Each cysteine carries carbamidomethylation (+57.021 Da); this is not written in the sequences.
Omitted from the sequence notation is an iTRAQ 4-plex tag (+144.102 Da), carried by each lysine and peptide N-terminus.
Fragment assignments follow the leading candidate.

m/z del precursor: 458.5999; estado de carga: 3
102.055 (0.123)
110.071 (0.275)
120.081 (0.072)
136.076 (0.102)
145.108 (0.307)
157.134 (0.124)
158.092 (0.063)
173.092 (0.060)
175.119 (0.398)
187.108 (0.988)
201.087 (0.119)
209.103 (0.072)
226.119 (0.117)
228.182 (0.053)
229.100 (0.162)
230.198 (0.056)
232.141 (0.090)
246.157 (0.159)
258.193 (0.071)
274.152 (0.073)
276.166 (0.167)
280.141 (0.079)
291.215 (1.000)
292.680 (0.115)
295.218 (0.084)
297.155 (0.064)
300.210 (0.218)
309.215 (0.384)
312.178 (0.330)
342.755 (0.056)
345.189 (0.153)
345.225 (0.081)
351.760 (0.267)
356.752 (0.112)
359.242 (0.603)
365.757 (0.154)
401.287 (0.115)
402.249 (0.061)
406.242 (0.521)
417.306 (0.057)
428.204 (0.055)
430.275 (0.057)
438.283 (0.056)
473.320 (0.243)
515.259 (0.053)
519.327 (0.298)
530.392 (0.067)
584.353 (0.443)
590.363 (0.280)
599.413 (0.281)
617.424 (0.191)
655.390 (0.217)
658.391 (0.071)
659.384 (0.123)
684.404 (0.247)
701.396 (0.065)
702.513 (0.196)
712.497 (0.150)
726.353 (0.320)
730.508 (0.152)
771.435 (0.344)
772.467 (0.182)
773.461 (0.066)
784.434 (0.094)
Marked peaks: 102.06: imm. E, 145.11: tag ion, 246.16: b1, 291.22: y1, 297.16: internal PQA, 359.24: b2, 406.24: y2, 438.28: b3-H2O, 519.33: y3, 584.35: b4, 590.36: y4, 655.39: b5, 701.40: y5-H2O, 784.43: b6
Putative peptide: TLPQAEALDK (99%)
Modifications: only the fixed ones
Calculated monoisotopic mass: 1372.7806 Da
Error: -2.0 ppm
Intensity explained: 34%
Bonds covered: 8 of 9
Protein: GTP:AMP phosphotransferase AK3, mitochondrial (Ak3, Q9WTP7)
Residues: 95-104
Neutral mass: 1372.778 Da

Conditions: This one is from Mus musculus. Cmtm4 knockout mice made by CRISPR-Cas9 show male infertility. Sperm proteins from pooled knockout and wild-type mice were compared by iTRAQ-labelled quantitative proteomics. Recorded for this sample: material: sperm; itraq mix: Cmtm4 knockout and wild type. Digestion was done with trypsin. MS instrument: Q Exactive.